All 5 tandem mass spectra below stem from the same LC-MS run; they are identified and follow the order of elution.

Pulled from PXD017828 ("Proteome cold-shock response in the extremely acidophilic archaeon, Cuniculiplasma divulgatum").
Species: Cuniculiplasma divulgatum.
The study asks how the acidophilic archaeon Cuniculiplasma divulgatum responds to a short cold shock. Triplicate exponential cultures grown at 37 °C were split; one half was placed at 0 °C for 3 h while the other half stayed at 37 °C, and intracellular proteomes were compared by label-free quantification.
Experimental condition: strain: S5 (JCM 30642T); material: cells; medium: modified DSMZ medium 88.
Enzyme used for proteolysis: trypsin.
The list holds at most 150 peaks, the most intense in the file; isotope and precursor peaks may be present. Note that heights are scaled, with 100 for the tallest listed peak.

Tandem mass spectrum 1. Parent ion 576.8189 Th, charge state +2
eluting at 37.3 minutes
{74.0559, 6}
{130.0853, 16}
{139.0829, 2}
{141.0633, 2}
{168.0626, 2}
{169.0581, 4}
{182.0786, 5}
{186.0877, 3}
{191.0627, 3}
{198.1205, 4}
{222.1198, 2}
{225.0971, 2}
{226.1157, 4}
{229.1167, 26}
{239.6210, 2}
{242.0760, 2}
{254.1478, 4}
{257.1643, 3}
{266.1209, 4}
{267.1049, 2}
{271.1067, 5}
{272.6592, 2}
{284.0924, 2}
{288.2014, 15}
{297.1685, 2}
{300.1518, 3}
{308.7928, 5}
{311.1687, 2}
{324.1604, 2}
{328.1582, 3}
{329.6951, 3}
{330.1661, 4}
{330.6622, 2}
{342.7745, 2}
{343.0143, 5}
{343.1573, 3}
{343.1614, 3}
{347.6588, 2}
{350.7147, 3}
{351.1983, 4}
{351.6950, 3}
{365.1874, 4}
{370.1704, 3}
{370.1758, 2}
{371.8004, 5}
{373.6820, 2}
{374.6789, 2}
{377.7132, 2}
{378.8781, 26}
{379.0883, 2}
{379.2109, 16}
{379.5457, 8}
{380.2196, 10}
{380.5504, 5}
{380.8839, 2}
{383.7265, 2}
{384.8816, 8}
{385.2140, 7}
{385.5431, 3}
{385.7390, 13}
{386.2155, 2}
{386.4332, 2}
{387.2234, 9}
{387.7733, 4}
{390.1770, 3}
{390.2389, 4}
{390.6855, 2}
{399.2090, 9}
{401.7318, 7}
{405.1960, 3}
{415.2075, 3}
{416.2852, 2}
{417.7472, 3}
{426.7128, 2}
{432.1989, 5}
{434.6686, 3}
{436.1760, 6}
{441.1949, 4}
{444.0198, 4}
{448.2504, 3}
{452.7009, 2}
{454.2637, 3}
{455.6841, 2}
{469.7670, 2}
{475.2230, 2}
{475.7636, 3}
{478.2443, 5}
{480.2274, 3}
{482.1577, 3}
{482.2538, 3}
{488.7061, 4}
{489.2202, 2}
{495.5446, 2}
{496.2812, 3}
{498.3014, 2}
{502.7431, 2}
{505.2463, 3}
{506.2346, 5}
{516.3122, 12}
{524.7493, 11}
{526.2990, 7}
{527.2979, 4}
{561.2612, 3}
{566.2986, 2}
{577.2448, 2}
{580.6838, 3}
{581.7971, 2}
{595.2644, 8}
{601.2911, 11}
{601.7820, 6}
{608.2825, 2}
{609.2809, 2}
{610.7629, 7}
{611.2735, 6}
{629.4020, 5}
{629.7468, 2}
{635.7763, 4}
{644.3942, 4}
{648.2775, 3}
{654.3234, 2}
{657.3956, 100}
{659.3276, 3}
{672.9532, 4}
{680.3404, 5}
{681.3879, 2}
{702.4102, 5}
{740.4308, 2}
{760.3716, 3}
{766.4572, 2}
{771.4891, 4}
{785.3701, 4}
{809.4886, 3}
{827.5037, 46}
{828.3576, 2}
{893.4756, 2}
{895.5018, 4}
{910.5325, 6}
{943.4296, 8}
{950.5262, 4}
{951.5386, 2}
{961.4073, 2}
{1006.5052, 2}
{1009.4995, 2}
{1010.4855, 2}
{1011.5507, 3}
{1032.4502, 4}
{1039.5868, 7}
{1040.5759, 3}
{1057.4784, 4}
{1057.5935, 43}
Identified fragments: y4 (516.3122), y5 +I (629.4020), y6 +H (766.4572), y6++ (383.7265), y7 +E (895.5018), y7++ (448.2504), y2-NH3 (257.1643), y4-H2O (498.3014), b4-H2O (506.2346), b6-H2O++ (374.6789)
Peptide: EKEHIELVR (confidence 90%)
Mass error: -5.7 ppm | Backbone bonds with an ion: 4 of 8 | Observed mass: 1151.623 Da

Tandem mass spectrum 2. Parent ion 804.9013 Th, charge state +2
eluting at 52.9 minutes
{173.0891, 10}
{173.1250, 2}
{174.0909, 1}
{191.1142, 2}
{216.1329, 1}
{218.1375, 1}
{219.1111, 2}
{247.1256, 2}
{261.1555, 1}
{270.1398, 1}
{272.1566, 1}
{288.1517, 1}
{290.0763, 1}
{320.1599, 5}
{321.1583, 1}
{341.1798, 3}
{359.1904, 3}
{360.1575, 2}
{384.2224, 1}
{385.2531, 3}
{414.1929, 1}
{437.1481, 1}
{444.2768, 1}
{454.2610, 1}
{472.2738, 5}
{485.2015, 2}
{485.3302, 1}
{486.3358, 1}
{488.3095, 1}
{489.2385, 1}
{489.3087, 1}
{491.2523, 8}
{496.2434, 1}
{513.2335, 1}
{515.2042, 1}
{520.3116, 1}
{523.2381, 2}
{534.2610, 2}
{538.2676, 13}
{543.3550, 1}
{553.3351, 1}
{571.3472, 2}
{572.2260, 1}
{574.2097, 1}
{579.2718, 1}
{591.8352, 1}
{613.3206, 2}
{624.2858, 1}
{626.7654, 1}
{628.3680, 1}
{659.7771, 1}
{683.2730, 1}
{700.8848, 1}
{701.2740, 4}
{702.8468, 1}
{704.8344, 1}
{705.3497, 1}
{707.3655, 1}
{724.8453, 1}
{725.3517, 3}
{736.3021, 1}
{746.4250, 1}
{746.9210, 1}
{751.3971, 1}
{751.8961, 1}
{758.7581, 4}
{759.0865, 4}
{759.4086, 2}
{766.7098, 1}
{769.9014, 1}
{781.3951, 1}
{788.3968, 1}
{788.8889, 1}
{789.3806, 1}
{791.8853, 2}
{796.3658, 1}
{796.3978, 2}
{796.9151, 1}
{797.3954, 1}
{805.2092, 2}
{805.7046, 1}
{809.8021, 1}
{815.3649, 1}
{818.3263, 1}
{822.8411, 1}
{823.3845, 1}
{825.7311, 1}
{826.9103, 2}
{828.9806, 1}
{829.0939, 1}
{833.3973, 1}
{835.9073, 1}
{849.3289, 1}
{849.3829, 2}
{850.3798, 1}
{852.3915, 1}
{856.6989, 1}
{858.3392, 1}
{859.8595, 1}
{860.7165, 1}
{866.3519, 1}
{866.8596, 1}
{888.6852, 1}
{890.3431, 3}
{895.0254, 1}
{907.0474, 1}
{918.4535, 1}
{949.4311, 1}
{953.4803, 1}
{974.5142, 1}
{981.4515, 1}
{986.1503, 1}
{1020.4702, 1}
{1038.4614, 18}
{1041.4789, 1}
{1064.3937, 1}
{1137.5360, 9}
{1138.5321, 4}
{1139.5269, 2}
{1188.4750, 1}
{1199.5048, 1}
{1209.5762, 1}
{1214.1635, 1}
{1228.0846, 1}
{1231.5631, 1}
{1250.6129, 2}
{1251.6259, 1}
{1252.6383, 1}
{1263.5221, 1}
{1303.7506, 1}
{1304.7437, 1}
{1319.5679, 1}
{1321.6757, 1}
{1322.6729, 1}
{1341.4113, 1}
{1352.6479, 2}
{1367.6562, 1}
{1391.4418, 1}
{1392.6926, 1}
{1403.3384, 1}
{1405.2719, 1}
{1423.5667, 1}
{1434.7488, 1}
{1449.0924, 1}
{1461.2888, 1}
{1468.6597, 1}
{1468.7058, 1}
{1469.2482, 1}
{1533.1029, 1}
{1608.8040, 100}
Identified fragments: y5 (523.2381), y8 +ESL (852.3915), y9 +E (981.4515), y10 +G (1038.4614), y11 +V (1137.5360), y12 +I (1250.6129), y13 +A (1321.6757), y14++ +S (704.8344), b3 +SLS (288.1517), b4 +A (359.1904), b5 +I (472.2738), b6 +V (571.3472), b7 +G (628.3680), y7-H2O (705.3497), y10-H2O (1020.4702), b4-H2O (341.1798), b5-H2O (454.2610), b6-H2O (553.3351), a2 (173.1250), a6 (543.3550), prec-NH3++ (796.3978), prec (1608.8040), y11 13C (1138.5321), y11 13C2 (1139.5269), y12 13C (1251.6259), y12 13C2 (1252.6383), y13 13C (1322.6729)
Peptide: SLSAIVGEESLSSSDK (confidence 90%)
Mass error: -0.6 ppm | Backbone bonds with an ion: 8 of 15 | From protein: A-type ATP synthase subunit B (atpB, A0A1R4A4P9) | Observed mass: 1607.788 Da

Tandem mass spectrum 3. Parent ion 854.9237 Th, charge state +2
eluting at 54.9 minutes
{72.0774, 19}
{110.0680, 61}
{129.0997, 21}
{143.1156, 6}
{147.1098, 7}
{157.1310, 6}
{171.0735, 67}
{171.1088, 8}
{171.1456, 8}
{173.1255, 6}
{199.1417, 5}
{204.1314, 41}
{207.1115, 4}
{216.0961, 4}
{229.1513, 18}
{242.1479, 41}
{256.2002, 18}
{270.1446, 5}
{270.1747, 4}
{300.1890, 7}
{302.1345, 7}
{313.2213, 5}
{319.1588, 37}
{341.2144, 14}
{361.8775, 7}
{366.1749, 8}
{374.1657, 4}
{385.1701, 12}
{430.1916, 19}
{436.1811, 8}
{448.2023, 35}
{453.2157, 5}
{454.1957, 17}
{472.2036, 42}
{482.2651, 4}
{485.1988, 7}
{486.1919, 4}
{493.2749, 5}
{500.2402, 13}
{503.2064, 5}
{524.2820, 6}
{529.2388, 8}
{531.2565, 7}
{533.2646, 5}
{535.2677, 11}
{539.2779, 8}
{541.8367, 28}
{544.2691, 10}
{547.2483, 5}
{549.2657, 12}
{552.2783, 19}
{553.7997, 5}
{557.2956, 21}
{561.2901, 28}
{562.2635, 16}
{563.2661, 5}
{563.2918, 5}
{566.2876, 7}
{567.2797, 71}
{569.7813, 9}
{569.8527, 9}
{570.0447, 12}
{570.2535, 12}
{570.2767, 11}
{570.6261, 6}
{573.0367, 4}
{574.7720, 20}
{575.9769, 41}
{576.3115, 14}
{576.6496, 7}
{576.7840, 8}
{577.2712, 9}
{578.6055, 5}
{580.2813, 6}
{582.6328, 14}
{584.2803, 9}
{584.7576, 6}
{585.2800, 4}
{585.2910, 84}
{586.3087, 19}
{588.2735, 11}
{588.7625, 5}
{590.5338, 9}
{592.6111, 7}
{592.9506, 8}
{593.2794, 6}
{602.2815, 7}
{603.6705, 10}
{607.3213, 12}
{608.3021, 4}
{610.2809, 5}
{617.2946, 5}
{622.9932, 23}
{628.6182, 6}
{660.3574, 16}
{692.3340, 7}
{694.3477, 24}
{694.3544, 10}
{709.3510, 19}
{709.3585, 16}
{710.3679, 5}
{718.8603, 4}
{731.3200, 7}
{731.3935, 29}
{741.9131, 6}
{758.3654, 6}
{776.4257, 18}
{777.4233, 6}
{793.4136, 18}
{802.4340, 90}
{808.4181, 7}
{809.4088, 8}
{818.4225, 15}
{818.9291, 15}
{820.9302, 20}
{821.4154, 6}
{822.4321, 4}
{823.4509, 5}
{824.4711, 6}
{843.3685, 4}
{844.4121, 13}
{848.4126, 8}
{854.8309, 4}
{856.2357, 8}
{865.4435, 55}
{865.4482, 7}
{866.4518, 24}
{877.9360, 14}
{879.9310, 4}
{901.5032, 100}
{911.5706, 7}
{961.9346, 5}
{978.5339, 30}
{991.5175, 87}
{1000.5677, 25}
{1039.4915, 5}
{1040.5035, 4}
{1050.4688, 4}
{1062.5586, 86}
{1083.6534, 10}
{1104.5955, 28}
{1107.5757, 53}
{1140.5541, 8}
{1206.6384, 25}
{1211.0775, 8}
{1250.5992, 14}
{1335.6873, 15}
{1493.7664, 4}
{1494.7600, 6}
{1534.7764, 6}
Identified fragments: y4 (493.2749), y5 +D (608.3021), y6 +T (709.3510), y7 +V (808.4181), y8 +G (865.4435), y9 +I (978.5339), y10 +E (1107.5757), y11 +V (1206.6384), y12 +E (1335.6873), y13++ +T (718.8603), y14 +G (1493.7664), b2 +TN (216.0961), b4 +GT (374.1657), b5 +E (503.2064), b6 +V (602.2815), b7 +E (731.3200), b8 +I (844.4121), y6-NH3 (692.3340), y8-NH3 (848.4126), b5-H2O (485.1988), b5-NH3 (486.1919), b6-H2O (584.2803), b6-H2O 13C (585.2800), y8 13C (866.4518), y14 13C (1494.7600)
Peptide: TNGTEVEIGVTDFAQK (confidence 90%)
Mass error: +0.8 ppm | Backbone bonds with an ion: 11 of 15 | From protein: Probable glycine cleavage system H protein (gcvH, A0A1N5T175) | Observed mass: 1707.833 Da

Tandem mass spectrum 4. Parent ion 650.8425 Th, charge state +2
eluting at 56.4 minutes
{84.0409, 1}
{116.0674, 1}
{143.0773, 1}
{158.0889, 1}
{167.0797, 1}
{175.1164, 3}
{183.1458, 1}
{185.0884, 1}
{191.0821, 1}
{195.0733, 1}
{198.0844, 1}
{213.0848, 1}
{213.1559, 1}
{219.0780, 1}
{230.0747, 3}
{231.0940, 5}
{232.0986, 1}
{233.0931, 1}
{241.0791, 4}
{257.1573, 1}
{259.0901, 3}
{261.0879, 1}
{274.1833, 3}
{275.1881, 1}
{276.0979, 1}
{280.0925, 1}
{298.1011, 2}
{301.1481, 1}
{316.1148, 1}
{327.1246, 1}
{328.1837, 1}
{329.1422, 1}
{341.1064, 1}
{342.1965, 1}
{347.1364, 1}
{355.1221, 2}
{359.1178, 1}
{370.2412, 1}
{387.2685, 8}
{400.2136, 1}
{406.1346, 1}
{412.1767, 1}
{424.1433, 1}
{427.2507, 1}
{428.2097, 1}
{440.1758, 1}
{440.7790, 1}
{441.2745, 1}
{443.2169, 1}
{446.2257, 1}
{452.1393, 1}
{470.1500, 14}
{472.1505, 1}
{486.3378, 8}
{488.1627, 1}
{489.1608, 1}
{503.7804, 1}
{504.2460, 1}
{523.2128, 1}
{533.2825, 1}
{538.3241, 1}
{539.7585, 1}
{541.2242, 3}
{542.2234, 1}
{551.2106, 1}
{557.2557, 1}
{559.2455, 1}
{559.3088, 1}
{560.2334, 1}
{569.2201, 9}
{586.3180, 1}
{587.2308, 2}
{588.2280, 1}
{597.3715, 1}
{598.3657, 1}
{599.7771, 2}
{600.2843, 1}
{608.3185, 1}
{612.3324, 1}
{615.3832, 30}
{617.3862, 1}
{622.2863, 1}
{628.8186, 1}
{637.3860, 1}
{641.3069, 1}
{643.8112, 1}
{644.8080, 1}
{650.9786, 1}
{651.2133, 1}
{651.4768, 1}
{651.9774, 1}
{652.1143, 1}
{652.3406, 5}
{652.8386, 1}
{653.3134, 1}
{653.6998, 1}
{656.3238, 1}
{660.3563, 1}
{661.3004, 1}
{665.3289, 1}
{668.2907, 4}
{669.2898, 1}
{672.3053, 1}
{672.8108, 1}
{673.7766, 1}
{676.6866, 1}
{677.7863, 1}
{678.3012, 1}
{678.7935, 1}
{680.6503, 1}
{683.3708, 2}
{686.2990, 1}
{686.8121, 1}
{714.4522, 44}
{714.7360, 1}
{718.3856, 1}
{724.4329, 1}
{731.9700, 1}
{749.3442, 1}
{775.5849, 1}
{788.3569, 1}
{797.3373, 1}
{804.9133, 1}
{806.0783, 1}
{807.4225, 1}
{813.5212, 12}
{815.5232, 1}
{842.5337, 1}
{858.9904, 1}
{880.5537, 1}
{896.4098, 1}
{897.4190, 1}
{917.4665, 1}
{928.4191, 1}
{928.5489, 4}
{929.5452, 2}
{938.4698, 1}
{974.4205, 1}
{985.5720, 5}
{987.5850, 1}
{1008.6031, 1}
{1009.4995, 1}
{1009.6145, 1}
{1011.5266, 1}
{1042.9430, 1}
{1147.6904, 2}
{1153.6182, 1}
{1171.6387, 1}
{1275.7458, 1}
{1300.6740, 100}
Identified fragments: y1 +R (175.1164), y2 +V (274.1833), y3 +L (387.2685), y4 +V (486.3378), y5 +E (615.3832), y6 +V (714.4522), y7 +V (813.5212), y8 +D (928.5489), y9 +G (985.5720), y11 +EG (1171.6387), y11++ (586.3180), b2 +EE (259.0901), b3 +G (316.1148), b5 +GD (488.1627), b6 +V (587.2308), b7 +V (686.2990), y2-NH3 (257.1573), y3-NH3 (370.2412), y5-H2O (597.3715), y5-NH3 (598.3657), y11-H2O (1153.6182), b2-H2O (241.0791), b3-H2O (298.1011), b4-H2O (355.1221), b5-H2O (470.1500), b6-H2O (569.2201), b7-H2O (668.2907), b8-H2O (797.3373), b9-H2O (896.4098), b10-H2O (1009.4995), a2 (231.0940), prec (1300.6740), internal EGGD (359.1178), internal VEVL (441.2745), internal DVVE (443.2169), a2 13C (232.0986), y2 13C (275.1881), b7-H2O 13C (669.2898), b9-H2O 13C (897.4190), y8 13C (929.5452)
Peptide: EEGGDVVEVLVR (confidence 99%)
Mass error: +2.6 ppm | Backbone bonds with an ion: 11 of 11 | From protein: S-adenosylmethionine synthetase (CPM_0006, A0A1N5RYP3) | Observed mass: 1299.670 Da

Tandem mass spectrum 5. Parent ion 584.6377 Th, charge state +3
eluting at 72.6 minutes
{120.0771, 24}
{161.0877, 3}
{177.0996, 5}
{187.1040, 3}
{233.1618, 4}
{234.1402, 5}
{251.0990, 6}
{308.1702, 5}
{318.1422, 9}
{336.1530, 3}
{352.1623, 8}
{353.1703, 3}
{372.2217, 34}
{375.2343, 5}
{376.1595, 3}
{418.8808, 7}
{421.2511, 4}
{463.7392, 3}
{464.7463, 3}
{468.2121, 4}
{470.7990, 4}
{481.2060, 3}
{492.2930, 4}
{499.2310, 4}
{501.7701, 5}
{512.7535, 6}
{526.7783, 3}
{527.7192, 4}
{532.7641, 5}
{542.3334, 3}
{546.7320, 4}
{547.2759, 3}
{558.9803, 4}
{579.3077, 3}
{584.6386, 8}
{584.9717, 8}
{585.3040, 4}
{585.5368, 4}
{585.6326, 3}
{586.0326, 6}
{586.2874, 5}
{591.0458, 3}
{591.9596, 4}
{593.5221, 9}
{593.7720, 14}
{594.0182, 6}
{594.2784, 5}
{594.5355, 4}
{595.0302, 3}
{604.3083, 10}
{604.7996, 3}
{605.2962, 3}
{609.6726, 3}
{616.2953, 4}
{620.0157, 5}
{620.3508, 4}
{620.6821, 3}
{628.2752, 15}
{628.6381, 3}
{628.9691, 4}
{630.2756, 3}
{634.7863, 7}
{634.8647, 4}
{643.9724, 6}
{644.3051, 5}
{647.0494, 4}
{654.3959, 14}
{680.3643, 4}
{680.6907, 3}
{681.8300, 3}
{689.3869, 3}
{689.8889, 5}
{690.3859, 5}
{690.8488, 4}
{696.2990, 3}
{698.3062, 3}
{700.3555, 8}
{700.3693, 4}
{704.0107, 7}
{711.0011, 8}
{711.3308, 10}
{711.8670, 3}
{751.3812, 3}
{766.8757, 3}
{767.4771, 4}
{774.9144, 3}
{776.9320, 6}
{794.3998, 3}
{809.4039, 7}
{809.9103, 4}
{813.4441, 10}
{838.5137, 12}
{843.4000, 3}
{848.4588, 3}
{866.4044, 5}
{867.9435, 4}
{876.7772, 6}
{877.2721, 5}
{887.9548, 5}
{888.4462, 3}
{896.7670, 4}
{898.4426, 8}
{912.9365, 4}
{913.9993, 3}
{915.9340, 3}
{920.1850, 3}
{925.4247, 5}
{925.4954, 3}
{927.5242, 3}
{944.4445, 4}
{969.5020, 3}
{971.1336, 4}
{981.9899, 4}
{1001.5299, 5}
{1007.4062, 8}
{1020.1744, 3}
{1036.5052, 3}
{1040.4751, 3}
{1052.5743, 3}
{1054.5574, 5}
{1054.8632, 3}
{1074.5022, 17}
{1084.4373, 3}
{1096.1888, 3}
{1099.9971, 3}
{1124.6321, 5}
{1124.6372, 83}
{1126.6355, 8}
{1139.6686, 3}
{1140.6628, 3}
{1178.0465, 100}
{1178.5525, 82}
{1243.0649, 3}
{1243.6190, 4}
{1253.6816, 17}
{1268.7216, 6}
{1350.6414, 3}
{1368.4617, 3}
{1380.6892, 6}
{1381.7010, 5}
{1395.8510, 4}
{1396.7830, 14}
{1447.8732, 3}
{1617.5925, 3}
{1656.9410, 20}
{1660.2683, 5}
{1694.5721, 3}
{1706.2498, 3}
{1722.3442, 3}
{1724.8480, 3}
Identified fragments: y3 +PQK (372.2217), y6 +DNV (700.3693), y7 +I (813.4441), y10 +PTL (1124.6321), y11 +E (1253.6816), b3 +GFF (352.1623), b4 +F (499.2310), b5 +E (628.2752), b12 (1380.6892), a2 (177.0996), prec+++ (584.6386), prec+++ 13C (584.9717), prec+++ 13C2 (585.3040), b12 13C (1381.7010)
Peptide: GFFFEPTLIDNVPQK (confidence 90%)
Mass error: -1.0 ppm | Backbone bonds with an ion: 6 of 14 | Observed mass: 1750.891 Da